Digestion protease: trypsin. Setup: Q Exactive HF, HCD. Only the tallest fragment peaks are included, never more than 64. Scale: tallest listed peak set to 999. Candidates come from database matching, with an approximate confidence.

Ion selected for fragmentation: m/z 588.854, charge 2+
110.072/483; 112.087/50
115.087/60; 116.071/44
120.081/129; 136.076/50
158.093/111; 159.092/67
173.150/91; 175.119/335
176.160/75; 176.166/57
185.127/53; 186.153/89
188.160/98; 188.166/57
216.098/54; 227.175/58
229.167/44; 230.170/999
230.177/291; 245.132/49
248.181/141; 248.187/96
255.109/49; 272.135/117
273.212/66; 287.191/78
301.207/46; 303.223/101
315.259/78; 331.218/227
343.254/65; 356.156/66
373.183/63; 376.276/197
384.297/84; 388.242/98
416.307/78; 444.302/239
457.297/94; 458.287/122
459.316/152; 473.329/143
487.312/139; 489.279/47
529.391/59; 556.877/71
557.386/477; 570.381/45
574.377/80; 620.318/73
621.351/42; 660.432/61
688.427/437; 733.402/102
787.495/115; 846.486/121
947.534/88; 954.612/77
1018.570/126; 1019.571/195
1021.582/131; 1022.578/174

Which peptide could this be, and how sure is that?
(+229.16)-TILMVTNR
Confidence: 0.99

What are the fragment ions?
tag ion = 230.170; b3 = 557.386; b4 = 688.427; y1 = 175.119; b2 = 444.302; b1 = 331.218; y7 = 846.486; y2-NH3 = 272.135; b5 = 787.495; y1-NH3 = 158.093; y6 = 733.402; a1 = 303.223; a2 = 416.307; y5 = 620.318; y3-NH3 = 373.183; a4 = 660.432; a3 = 529.391; immonium R-NH3 = 112.087; y4 = 489.279

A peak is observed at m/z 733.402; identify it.
mz=733.402; ion=y6; description=the last 6 residues (LMVTNR), charge 1+

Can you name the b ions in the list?
b1, b2, b3, b4 and b5.

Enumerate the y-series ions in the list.
y1, y4, y5, y6 and y7.